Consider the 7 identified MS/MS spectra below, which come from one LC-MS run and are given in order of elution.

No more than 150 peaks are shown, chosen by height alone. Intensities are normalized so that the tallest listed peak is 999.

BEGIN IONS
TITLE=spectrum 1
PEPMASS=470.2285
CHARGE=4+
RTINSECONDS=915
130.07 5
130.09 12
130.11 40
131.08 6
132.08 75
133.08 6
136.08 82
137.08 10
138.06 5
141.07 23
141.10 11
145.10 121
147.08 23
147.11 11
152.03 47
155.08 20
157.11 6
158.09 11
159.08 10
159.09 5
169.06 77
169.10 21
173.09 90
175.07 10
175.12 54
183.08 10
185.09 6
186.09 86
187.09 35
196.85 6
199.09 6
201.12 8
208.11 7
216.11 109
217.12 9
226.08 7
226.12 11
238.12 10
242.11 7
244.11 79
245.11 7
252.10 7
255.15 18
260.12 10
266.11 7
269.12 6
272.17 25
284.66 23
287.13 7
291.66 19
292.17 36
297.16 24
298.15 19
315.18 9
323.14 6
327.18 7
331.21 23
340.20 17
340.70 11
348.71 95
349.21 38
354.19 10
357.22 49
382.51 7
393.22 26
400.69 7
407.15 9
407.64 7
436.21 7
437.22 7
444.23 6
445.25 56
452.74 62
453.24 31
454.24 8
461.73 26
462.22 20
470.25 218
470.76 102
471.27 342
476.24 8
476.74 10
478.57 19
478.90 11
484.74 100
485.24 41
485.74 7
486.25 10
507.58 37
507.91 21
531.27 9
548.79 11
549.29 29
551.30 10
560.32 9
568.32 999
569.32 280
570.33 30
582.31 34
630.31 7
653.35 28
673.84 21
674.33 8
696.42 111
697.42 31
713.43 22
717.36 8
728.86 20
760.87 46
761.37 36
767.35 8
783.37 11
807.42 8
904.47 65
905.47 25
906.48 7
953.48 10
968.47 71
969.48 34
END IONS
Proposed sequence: GQTASSSYKPAM[+15.9949]AHNGVR
Confidence: secure
Chemical formula: C77H124N26O27S
Calculated mass: 1876.8850 Da
Stretches of unproven order: G1-Q2, G16-V17
Peaks accounted for:
m/z 175.12: y1
m/z 331.21: y3
m/z 445.25: y4
m/z 582.31: y5
m/z 291.66: y5^2
m/z 653.35: y6
m/z 327.18: y6^2
m/z 400.69: y7^2
m/z 436.21: y8^2
m/z 968.47: y9
m/z 484.74: y9^2
m/z 548.79: y10^2
m/z 630.31: y11^2
m/z 673.84: y12^2
m/z 717.36: y13^2
m/z 478.57: y13^3
m/z 760.87: y14^2
m/z 507.58: y14^3
m/z 531.27: y15^3
m/z 186.09: b2
m/z 287.13: b3
m/z 157.11: y1-H2O
m/z 807.42: y8-CH4SO
m/z 904.47: y9-CH4SO
m/z 452.74: y9-CH4SO^2
m/z 169.06: b2-NH3
m/z 269.12: b3-H2O
m/z 158.09: a2
m/z 242.11: int TAS-H2O
m/z 260.12: int TAS
m/z 444.23: int KPAM[+15.9949]
m/z 136.08: immonium Y
m/z 137.08: immonium Y isotope
m/z 453.24: y9-CH4SO^2 isotope
m/z 478.90: y13^3 isotope
m/z 485.24: y9^2 isotope
m/z 485.74: y9^2 2nd isotope
m/z 674.33: y12^2 isotope
m/z 761.37: y14^2 isotope
m/z 905.47: y9-CH4SO isotope
m/z 906.48: y9-CH4SO 2nd isotope
m/z 969.48: y9 isotope

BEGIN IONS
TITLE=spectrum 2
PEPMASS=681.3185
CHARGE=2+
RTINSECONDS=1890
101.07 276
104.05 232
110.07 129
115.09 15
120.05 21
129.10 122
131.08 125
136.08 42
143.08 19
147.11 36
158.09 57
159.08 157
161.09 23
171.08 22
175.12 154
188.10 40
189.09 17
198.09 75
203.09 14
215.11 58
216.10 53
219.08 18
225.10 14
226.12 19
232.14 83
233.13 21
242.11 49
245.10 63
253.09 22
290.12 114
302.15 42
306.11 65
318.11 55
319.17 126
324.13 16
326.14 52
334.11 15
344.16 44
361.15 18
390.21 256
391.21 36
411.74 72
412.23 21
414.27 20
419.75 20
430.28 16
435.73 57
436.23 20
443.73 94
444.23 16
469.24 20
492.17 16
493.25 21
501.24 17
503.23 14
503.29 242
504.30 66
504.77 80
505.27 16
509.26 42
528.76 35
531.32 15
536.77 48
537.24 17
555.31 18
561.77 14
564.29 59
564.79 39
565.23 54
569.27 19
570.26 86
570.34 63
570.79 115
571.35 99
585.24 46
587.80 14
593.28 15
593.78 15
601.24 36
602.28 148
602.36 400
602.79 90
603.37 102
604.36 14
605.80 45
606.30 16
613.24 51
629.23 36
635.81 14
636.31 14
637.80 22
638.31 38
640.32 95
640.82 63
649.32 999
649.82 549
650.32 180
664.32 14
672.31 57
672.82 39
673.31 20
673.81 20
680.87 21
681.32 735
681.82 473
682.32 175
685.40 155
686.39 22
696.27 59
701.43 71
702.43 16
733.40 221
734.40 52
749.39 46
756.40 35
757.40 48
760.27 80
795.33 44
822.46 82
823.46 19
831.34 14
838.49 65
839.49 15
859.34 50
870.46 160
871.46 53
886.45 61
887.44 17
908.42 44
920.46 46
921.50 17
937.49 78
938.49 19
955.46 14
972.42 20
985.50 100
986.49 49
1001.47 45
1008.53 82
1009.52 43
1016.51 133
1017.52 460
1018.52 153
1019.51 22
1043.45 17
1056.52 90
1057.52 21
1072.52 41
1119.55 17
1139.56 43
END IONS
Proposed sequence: SAM[+15.9949]ADHMVIASGR
Confidence: probable
Other contenders: SAMADHM[+15.9949]VIASGR [outside chance]
Chemical formula: C54H92N18O19S2
Calculated mass: 1360.6228 Da
Stretches of unproven order: none
Peaks accounted for (top candidate):
m/z 175.12: y1
m/z 232.14: y2
m/z 319.17: y3
m/z 390.21: y4
m/z 503.29: y5
m/z 602.36: y6
m/z 733.40: y7
m/z 870.46: y8
m/z 435.73: y8^2
m/z 985.50: y9
m/z 493.25: y9^2
m/z 1056.52: y10
m/z 528.76: y10^2
m/z 602.28: y11^2
m/z 637.80: y12^2
m/z 159.08: b2
m/z 306.11: b3
m/z 492.17: b5
m/z 629.23: b6
m/z 760.27: b7
m/z 859.34: b8
m/z 972.42: b9
m/z 158.09: y1-NH3
m/z 215.11: y2-NH3
m/z 302.15: y3-NH3
m/z 1139.56: y11-CH4SO
m/z 593.28: y11-H2O^2
m/z 605.80: y12-CH4SO^2
m/z 242.11: b3-CH4SO
m/z 565.23: b6-CH4SO
m/z 131.08: a2
m/z 601.24: a6
m/z 649.32: precursor-CH4SO^2
m/z 672.31: precursor-H2O^2
m/z 681.32: precursor^2
m/z 198.09: int ASG-H2O
m/z 216.10: int ASG
m/z 290.12: int AM[+15.9949]A
m/z 324.13: int ADH
m/z 334.11: int M[+15.9949]AD
m/z 104.05: immonium M
m/z 110.07: immonium H
m/z 391.21: y4 isotope
m/z 436.23: y8^2 isotope
m/z 504.30: y5 isotope
m/z 593.78: y11-H2O^2 isotope
m/z 606.30: y12-CH4SO^2 isotope
m/z 649.82: precursor-CH4SO^2 isotope
m/z 650.32: precursor-CH4SO^2 2nd isotope
m/z 672.82: precursor-H2O^2 isotope
m/z 681.82: precursor^2 isotope
m/z 682.32: precursor^2 2nd isotope
m/z 734.40: y7 isotope
m/z 1057.52: y10 isotope

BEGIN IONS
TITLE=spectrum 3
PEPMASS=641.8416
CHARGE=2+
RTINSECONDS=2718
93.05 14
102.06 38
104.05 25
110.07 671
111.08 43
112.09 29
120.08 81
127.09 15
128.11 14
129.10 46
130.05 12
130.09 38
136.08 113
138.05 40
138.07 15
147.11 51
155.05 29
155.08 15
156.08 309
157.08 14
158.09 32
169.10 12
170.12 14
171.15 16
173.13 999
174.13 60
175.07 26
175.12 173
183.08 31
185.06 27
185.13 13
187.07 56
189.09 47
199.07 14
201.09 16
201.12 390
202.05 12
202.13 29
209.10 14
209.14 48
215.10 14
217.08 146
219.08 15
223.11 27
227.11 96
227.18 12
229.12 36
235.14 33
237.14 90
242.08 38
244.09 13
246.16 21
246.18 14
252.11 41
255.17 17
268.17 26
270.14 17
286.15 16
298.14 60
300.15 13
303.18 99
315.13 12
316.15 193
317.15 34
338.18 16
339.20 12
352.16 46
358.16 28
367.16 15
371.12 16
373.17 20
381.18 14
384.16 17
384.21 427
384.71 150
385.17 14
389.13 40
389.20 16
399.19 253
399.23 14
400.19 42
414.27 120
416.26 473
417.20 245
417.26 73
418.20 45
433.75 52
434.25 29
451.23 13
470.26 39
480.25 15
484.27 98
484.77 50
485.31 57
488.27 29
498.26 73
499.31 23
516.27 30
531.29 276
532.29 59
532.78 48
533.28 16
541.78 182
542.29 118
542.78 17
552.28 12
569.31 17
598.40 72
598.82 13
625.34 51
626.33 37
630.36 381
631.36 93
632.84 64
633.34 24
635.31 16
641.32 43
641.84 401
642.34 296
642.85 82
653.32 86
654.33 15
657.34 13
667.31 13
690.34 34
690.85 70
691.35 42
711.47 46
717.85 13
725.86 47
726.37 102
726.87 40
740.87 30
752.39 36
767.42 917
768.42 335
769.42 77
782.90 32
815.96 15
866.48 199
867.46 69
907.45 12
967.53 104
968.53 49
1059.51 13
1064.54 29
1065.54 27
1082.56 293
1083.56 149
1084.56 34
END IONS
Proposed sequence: SIDTVHVDLGAR
Confidence: secure
Chemical formula: C54H91N17O19
Calculated mass: 1281.6677 Da
Stretches of unproven order: S1-I2
Peaks accounted for:
m/z 175.12: y1
m/z 246.16: y2
m/z 303.18: y3
m/z 416.26: y4
m/z 531.29: y5
m/z 630.36: y6
m/z 767.42: y7
m/z 384.21: y7^2
m/z 866.48: y8
m/z 433.75: y8^2
m/z 967.53: y9
m/z 484.27: y9^2
m/z 1082.56: y10
m/z 541.78: y10^2
m/z 201.12: b2
m/z 316.15: b3
m/z 417.20: b4
m/z 516.27: b5
m/z 653.32: b6
m/z 752.39: b7
m/z 158.09: y1-NH3
m/z 286.15: y3-NH3
m/z 399.23: y4-NH3
m/z 1064.54: y10-H2O
m/z 532.78: y10-H2O^2
m/z 298.14: b3-H2O
m/z 399.19: b4-H2O
m/z 498.26: b5-H2O
m/z 635.31: b6-H2O
m/z 173.13: a2
m/z 488.27: a5
m/z 625.34: a6
m/z 632.84: precursor-H2O^2
m/z 641.84: precursor^2
m/z 189.09: int DT-CO
m/z 199.07: int DT-H2O
m/z 209.14: int VH-CO
m/z 215.10: int VD
m/z 217.08: int DT
m/z 229.12: int ID
m/z 237.14: int VH
m/z 338.18: int TVH
m/z 352.16: int HVD
m/z 451.23: int VHVD
m/z 110.07: immonium H
m/z 112.09: immonium R-NH3
m/z 111.08: immonium H isotope
m/z 174.13: a2 isotope
m/z 202.13: b2 isotope
m/z 317.15: b3 isotope
m/z 384.71: y7^2 isotope
m/z 400.19: b4-H2O isotope
m/z 417.26: y4 isotope
m/z 418.20: b4 isotope
m/z 434.25: y8^2 isotope
m/z 484.77: y9^2 isotope
m/z 532.29: y5 isotope
m/z 533.28: y10-H2O^2 isotope
m/z 542.29: y10^2 isotope
m/z 542.78: y10^2 2nd isotope
m/z 631.36: y6 isotope
m/z 633.34: precursor-H2O^2 isotope
m/z 642.34: precursor^2 isotope
m/z 642.85: precursor^2 2nd isotope
m/z 768.42: y7 isotope
m/z 769.42: y7 2nd isotope
m/z 968.53: y9 isotope
m/z 1065.54: y10-H2O isotope
m/z 1083.56: y10 isotope
m/z 1084.56: y10 2nd isotope

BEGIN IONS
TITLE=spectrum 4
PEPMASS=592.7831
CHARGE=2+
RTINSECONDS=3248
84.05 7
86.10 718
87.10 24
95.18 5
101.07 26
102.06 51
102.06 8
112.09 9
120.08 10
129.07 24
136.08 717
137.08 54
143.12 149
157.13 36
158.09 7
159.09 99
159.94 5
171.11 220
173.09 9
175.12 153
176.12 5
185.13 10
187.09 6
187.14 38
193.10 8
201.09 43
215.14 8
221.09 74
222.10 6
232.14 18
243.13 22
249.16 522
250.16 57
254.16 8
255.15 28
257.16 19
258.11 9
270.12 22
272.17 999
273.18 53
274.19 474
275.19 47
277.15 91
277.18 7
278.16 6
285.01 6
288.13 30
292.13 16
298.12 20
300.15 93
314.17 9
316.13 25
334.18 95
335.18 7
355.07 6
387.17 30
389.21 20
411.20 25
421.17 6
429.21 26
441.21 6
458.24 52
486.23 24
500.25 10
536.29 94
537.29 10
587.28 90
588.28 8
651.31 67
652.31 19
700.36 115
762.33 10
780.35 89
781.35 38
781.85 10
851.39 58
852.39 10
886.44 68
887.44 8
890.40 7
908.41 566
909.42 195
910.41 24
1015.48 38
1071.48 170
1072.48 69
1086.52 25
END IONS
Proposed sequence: IYGAEDFDVR
Confidence: secure
Chemical formula: C53H77N13O18
Calculated mass: 1183.5510 Da
Stretches of unproven order: none
Peaks accounted for:
m/z 175.12: y1
m/z 274.19: y2
m/z 389.21: y3
m/z 536.29: y4
m/z 651.31: y5
m/z 780.35: y6
m/z 851.39: y7
m/z 908.41: y8
m/z 1071.48: y9
m/z 277.15: b2
m/z 334.18: b3
m/z 158.09: y1-NH3
m/z 257.16: y2-NH3
m/z 762.33: y6-H2O
m/z 890.40: y8-H2O
m/z 249.16: a2
m/z 101.07: int GA-CO
m/z 129.07: int GA
m/z 173.09: int AE-CO
m/z 193.10: int YG-CO
m/z 201.09: int AE
m/z 221.09: int YG
m/z 258.11: int GAE
m/z 292.13: int YGA
m/z 421.17: int YGAE
m/z 84.05: immonium E-H2O
m/z 86.10: immonium L/I
m/z 102.06: immonium E
m/z 112.09: immonium R-NH3
m/z 120.08: immonium F
m/z 136.08: immonium Y
m/z 87.10: immonium L/I isotope
m/z 137.08: immonium Y isotope
m/z 176.12: y1 isotope
m/z 222.10: int YG isotope
m/z 250.16: a2 isotope
m/z 275.19: y2 isotope
m/z 278.16: b2 isotope
m/z 335.18: b3 isotope
m/z 537.29: y4 isotope
m/z 652.31: y5 isotope
m/z 781.35: y6 isotope
m/z 852.39: y7 isotope
m/z 909.42: y8 isotope
m/z 910.41: y8 2nd isotope
m/z 1072.48: y9 isotope

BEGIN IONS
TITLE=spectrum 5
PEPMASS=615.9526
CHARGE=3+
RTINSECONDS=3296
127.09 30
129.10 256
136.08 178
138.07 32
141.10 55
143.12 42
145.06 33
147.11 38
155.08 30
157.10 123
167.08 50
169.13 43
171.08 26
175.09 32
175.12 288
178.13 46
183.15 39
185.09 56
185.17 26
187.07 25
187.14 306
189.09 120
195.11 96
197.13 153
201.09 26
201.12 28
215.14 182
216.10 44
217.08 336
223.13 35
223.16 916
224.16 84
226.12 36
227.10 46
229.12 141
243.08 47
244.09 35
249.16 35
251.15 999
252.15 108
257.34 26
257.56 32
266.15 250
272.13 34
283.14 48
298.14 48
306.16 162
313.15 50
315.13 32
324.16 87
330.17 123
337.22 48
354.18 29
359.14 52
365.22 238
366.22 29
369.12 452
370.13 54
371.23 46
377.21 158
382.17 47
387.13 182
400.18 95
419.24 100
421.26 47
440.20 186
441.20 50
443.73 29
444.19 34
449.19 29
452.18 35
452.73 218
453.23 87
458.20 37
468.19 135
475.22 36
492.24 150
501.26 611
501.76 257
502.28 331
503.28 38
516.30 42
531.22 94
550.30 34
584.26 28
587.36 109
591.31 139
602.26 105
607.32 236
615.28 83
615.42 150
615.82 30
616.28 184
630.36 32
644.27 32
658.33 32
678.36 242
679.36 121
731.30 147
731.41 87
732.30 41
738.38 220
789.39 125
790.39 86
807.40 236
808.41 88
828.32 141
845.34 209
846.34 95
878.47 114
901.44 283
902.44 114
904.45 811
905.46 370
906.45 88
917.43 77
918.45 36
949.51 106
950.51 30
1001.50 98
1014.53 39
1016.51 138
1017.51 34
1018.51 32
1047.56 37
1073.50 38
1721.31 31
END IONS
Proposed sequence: SPSQMAENPPEAGEVFR
Confidence: secure
Chemical formula: C78H120N22O28S
Calculated mass: 1844.8363 Da
Stretches of unproven order: S1-P2, V15-F16
Peaks accounted for:
m/z 175.12: y1
m/z 421.26: y3
m/z 550.30: y4
m/z 607.32: y5
m/z 678.36: y6
m/z 807.40: y7
m/z 904.45: y8
m/z 452.73: y8^2
m/z 1001.50: y9
m/z 501.26: y9^2
m/z 185.09: b2
m/z 272.13: b3
m/z 400.18: b4
m/z 531.22: b5
m/z 602.26: b6
m/z 731.30: b7
m/z 845.34: b8
m/z 789.39: y7-H2O
m/z 443.73: y8-H2O^2
m/z 167.08: b2-H2O
m/z 382.17: b4-H2O
m/z 828.32: b8-NH3
m/z 157.10: a2
m/z 298.14: int PEA
m/z 313.15: int PSQ
m/z 315.13: int AEN
m/z 324.16: int PPE
m/z 444.19: int PSQM
m/z 644.27: int PSQMAE
m/z 453.23: y8^2 isotope
m/z 501.76: y9^2 isotope
m/z 679.36: y6 isotope
m/z 790.39: y7-H2O isotope
m/z 808.41: y7 isotope
m/z 846.34: b8 isotope
m/z 905.46: y8 isotope

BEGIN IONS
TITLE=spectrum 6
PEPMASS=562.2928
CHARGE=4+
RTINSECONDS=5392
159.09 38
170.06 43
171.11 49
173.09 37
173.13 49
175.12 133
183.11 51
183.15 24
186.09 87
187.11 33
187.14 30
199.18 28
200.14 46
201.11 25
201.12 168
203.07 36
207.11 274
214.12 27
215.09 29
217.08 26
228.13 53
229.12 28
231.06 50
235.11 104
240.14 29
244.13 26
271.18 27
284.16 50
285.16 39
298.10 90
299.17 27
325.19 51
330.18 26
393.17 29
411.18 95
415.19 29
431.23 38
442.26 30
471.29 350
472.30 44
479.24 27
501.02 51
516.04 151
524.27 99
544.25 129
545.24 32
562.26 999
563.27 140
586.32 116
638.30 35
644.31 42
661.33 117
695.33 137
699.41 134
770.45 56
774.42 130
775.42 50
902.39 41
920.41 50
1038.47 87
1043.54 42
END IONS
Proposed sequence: GNDKFVILGGAMGDTALDPAGVK
Confidence: probable
Chemical formula: C98H160N26O32S
Calculated mass: 2245.1413 Da
Stretches of unproven order: G1-K4, F5-V6, L8-M12, G13-T15, P19-K23
Peaks accounted for:
m/z 471.29: y5
m/z 586.32: y6
m/z 699.41: y7
m/z 770.45: y8
m/z 1043.54: y11
m/z 415.19: b4
m/z 661.33: b6
m/z 774.42: b7
m/z 544.25: b5-H2O
m/z 545.24: b5-NH3
m/z 644.31: b6-NH3
m/z 186.09: int GGA
m/z 228.13: int LGG
m/z 299.17: int LGGA
m/z 325.19: int PAGV
m/z 472.30: y5 isotope
m/z 775.42: b7 isotope

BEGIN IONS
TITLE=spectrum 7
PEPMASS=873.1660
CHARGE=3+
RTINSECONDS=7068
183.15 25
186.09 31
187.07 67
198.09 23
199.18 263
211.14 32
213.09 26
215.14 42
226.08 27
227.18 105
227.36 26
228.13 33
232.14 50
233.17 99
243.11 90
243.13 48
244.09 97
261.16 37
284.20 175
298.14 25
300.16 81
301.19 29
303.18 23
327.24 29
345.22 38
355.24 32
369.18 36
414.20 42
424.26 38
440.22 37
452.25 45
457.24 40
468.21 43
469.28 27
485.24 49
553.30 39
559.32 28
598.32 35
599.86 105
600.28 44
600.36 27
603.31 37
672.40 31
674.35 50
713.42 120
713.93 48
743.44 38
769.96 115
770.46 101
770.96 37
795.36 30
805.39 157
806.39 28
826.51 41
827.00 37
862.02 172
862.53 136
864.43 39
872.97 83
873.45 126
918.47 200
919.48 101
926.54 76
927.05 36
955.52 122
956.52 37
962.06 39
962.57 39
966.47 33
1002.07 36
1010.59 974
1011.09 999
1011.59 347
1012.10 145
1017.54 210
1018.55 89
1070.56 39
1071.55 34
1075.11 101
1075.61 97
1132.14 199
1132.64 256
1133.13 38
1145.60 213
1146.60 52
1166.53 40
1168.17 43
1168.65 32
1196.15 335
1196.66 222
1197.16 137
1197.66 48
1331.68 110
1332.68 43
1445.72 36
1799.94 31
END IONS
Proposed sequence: ILGANEPAEALLGAVPGGRPFVTVLR
Confidence: probable
Chemical formula: C119H197N33O33
Calculated mass: 2616.4752 Da
Stretches of unproven order: G13-V15, P16-R26
Peaks accounted for:
m/z 599.86: y11^2
m/z 713.42: y14^2
m/z 769.96: y15^2
m/z 826.51: y16^2
m/z 862.02: y17^2
m/z 926.54: y18^2
m/z 962.06: y19^2
m/z 1010.59: y20^2
m/z 1075.11: y21^2
m/z 1132.14: y22^2
m/z 1196.15: y24^2
m/z 227.18: b2
m/z 284.20: b3
m/z 355.24: b4
m/z 469.28: b5
m/z 598.32: b6
m/z 1002.07: y20-NH3^2
m/z 452.25: b5-NH3
m/z 199.18: a2
m/z 327.24: a4
m/z 186.09: int AN
m/z 226.08: int NE-H2O
m/z 228.13: int GAV
m/z 243.11: int GAN
m/z 244.09: int NE
m/z 298.14: int EPA
m/z 369.18: int PAEA
m/z 600.36: y11^2 isotope
m/z 713.93: y14^2 isotope
m/z 770.46: y15^2 isotope
m/z 770.96: y15^2 2nd isotope
m/z 827.00: y16^2 isotope
m/z 862.53: y17^2 isotope
m/z 962.57: y19^2 isotope
m/z 1011.09: y20^2 isotope
m/z 1011.59: y20^2 2nd isotope
m/z 1012.10: y20^2 3rd isotope
m/z 1075.61: y21^2 isotope
m/z 1132.64: y22^2 isotope
m/z 1133.13: y22^2 2nd isotope
m/z 1196.66: y24^2 isotope
m/z 1197.16: y24^2 2nd isotope
m/z 1197.66: y24^2 3rd isotope
Likely interfering peptide: FADVNAIDIELDTEDPDAIVDAVR/3 at m/z 872.76, with y3 345.22, y5 559.32, y6 672.40, y7 743.44, y9 955.52

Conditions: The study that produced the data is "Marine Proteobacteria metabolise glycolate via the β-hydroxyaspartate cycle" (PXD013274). Sample origin: Paracoccus denitrificans PD1222. Sample conditions: strain: PD1222; material: cells; time: mid-exponential phase; extract: SDS lysate, tryptic peptides (SP3). Proteins were subjected to digestion with trypsin. Run on Q Exactive.